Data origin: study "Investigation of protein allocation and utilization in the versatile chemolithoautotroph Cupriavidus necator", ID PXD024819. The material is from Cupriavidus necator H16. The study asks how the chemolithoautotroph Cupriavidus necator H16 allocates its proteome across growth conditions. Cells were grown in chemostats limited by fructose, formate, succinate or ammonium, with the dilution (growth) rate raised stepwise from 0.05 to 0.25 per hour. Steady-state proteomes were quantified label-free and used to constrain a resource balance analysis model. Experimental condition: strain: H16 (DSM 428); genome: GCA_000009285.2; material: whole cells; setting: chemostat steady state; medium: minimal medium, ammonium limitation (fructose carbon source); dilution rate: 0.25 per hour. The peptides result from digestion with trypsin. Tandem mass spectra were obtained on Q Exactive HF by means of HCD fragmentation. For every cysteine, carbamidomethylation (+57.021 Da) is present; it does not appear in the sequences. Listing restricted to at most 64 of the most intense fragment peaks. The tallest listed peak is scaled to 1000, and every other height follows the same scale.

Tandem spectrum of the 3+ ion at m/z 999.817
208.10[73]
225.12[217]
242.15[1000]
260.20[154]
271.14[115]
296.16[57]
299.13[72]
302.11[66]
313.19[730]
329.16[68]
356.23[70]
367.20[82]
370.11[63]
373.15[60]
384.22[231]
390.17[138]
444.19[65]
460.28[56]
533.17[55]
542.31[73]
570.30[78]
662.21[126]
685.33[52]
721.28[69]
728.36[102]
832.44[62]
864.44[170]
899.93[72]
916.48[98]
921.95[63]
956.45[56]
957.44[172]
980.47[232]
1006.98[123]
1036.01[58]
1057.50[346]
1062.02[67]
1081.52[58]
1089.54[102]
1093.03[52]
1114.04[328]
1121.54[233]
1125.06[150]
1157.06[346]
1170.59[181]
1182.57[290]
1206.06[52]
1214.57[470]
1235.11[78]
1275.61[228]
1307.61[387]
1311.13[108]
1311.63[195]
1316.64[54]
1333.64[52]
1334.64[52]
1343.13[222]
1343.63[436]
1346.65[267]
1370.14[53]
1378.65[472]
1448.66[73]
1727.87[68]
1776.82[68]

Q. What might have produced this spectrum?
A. LQAAWDAGNLDDIREFTTPEM[+15.9949]FAEIK (confident)

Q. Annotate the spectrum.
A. 260.20 -> y2 +IK, 460.28 -> y4 +AE, 980.47 -> y8, 1081.52 -> y9 +T, 1182.57 -> y10 +T, 1727.87 -> y14, 864.44 -> y14(2+), 921.95 -> y15(2+) +D, 1036.01 -> y17(2+) +LD, 1093.03 -> y18(2+) +N, 1121.54 -> y19(2+) +G, 1157.06 -> y20(2+) +A, 1214.57 -> y21(2+) +D, 1307.61 -> y22(2+) +W, 1343.13 -> y23(2+) +A, 1378.65 -> y24(2+) +A, 242.15 -> b2 +LQ, 313.19 -> b3 +A, 384.22 -> b4 +A, 570.30 -> b5 +W, 685.33 -> b6 +D, 916.48 -> y8-CH4SO, 1311.63 -> y11-H2O, 832.44 -> y14-CH4SO(2+), 1089.54 -> y19-CH4SO(2+), 1125.06 -> y20-CH4SO(2+), 1206.06 -> y21-NH3(2+), 1275.61 -> y22-CH4SO(2+), 1311.13 -> y23-CH4SO(2+), 1346.65 -> y24-CH4SO(2+), 1370.14 -> y24-NH3(2+), 225.12 -> b2-NH3, 296.16 -> b3-NH3, 367.20 -> b4-NH3, 899.93 -> b16-NH3(2+), 356.23 -> a4, 542.31 -> a5, 271.14 -> int(QAA), 302.11 -> int(WD), 329.16 -> int(AAW), 373.15 -> int(AWD), 444.19 -> int(AAWD), 721.28 -> int(PEM[+15.9949]FAE), 1343.63 -> y23(2+) iso1

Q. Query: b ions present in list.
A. b2, b3, b4, b5 and b6.

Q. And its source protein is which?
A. Hypothetical membrane spanning protein (H16_A0446, Q0KEH5), residues 226 to 251.

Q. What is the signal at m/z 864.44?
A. m/z 864.44 corresponds to y14(2+), i.e. the last 14 residues (IREFTTPEMFAEIK), charge 2+.

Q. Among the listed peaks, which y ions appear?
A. y2, y4, y8, y9, y10, y14, y15, y17, y18, y19, y20, y21, y22, y23 and y24.